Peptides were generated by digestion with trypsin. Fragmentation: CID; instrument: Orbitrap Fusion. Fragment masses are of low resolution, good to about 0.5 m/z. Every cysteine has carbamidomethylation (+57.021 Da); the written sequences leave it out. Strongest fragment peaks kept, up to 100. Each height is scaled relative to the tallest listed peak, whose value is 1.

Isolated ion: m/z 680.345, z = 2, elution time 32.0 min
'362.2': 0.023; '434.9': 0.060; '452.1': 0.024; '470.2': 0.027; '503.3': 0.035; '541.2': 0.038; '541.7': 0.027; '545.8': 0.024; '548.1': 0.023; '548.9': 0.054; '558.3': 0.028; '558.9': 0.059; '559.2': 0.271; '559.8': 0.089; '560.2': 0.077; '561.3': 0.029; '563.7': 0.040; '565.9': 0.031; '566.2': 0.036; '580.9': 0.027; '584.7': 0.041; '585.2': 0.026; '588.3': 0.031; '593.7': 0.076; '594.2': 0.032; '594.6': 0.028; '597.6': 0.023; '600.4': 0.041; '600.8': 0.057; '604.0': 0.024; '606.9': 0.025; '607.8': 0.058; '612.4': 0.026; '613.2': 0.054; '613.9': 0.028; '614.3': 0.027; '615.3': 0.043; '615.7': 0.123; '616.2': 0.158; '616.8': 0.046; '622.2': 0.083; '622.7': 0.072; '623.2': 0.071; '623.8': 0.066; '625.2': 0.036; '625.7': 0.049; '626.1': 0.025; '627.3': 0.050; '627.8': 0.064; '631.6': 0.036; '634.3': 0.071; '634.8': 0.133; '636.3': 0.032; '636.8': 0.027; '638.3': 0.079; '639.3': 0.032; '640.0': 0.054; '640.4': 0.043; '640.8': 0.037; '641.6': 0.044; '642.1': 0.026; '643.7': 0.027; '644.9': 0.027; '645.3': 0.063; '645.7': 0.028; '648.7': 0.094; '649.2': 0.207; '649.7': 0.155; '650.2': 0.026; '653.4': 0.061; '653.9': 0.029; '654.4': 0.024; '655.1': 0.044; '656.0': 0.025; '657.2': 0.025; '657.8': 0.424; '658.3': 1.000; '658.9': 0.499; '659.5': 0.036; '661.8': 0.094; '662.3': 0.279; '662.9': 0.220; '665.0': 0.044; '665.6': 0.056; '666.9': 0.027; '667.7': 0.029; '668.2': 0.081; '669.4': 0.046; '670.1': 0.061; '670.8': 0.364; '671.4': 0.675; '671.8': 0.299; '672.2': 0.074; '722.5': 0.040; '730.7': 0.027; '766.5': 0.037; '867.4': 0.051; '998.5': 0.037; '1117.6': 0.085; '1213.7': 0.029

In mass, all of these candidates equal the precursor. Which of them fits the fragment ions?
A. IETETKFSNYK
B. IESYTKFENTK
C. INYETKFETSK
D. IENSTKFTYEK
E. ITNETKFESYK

Chosen: B (IESYTKFENTK).

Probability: 0.98
Annotated peaks: 362.2 is y(3) | 638.3 is y(5) | 867.4 is y(7) | 1117.6 is y(9) | 559.2 is y(9)++ | 722.5 is b(6) | 998.5 is b(8) | 1213.7 is b(10) | 671.4 is precursor-H2O++ | 639.3 is y(5) iso1